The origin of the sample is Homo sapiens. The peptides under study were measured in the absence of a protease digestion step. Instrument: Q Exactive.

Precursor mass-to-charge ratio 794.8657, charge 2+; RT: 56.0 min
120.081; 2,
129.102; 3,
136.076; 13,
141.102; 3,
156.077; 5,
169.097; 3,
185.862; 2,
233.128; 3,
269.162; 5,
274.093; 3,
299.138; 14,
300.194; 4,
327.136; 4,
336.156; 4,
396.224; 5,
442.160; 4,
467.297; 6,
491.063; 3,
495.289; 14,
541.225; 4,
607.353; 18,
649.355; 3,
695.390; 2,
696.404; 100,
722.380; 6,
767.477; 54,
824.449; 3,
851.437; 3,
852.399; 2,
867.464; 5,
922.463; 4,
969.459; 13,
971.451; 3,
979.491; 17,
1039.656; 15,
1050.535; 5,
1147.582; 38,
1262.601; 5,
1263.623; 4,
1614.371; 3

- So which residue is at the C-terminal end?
  Histidine [H].

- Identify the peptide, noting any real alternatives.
  YYDPAGAEDPLGAIH, very high, 99%

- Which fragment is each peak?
  y12 1147.58
y6 607.35
y10 979.49
a2 299.14
Y immonium 136.08
y7 722.38
y11 1050.54
y2 269.16
y1 156.08
y13 1262.60
b3 442.16
int PAGAED 541.23
b2 327.14
y9 922.46
y8 851.44

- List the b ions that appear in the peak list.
  b2 and b3.